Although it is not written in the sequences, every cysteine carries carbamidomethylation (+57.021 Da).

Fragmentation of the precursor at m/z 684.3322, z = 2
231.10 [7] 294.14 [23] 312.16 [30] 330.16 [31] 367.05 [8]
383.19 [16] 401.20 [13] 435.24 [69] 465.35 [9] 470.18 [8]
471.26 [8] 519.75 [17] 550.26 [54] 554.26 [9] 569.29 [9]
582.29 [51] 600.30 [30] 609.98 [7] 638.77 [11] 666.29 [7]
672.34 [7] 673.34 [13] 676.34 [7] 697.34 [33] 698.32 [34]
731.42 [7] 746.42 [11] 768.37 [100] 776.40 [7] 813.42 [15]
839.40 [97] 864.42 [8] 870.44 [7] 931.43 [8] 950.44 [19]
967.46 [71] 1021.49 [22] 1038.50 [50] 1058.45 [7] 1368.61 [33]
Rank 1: ETVAQAAFDPYR - 0.99
PTMs: none
Elemental formula: C61H90N16O20
Calculated mass: 1366.6517 Da
Cleavages seen: 8 of 11
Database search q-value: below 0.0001
Protein's organism: Caulobacter vibrioides
Measured neutral mass: 1366.650 Da
Residues the ladder does not order: E1-T2, P10-R12
Assignments:
mz,ion
231.10,b2
312.16,b3-H2O
330.16,b3
383.19,b4-H2O
401.20,b4
435.24,y3
519.75,y9++
550.26,y4
569.29,y10++
582.29,b6-H2O
600.30,b6
697.34,y5
768.37,y6
839.40,y7
950.44,y8-NH3
967.46,y8
1038.50,y9

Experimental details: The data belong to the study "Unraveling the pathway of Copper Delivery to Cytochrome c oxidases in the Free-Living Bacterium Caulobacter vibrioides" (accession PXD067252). Biological source: Caulobacter vibrioides NA1000. Recorded for this sample: strain: NA1000; material: whole cells. The proteins underwent trypsin digestion. The instrument in this experiment was timsTOF Pro.